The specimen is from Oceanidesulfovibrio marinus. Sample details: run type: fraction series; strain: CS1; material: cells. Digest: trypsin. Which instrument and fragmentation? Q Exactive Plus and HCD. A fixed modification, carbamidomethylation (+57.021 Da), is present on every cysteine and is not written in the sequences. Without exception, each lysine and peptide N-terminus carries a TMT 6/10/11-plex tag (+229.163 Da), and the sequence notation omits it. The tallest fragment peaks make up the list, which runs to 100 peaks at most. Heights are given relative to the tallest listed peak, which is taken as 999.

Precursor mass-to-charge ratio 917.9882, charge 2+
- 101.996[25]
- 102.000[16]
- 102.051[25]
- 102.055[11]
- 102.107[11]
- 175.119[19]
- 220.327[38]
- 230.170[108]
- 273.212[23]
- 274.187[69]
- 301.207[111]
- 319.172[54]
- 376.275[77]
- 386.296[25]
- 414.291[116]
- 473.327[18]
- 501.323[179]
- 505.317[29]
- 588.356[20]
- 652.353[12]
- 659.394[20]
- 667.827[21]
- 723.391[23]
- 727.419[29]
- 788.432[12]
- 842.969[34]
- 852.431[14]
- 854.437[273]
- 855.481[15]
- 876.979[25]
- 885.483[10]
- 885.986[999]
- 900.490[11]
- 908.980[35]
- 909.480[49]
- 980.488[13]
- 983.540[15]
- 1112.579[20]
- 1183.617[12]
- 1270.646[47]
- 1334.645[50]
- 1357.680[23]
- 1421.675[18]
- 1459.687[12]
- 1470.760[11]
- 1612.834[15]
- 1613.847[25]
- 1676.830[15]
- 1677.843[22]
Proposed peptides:
1) ALSPEQQEAM[+15.9949]EK	99%
Molecular formula: C72[13C]8H133N17[15N]2O27S
Precursor mass error: +3.8 ppm
Bonds covered: 10 of 11
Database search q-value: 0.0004
Taxon: Oceanidesulfovibrio marinus
Specificity: one end was not made by the enzyme
Identified fragments: {"885.99": "p-CH4SO²⁺", "501.32": "b3", "414.29": "b2", "301.21": "b1", "230.17": "intact tag", "376.28": "y1", "1334.65": "y9", "909.48": "p-H2O²⁺+i", "1270.65": "y9-CH4SO", "908.98": "p-H2O²⁺", "727.42": "b5", "505.32": "y2", "386.30": "a2", "273.21": "a1", "723.39": "y4", "1357.68": "y10-CH4SO", "667.83": "y9²⁺", "1112.58": "b8", "659.39": "y4-CH4SO", "588.36": "y3-CH4SO", "1421.68": "y10", "473.33": "a3", "855.48": "b6", "983.54": "b7", "852.43": "y5", "980.49": "y6", "1183.62": "b9", "788.43": "y5-CH4SO", "652.35": "y3", "1459.69": "b11", "102.06": "immonium E", "1470.76": "y11-CH4SO"}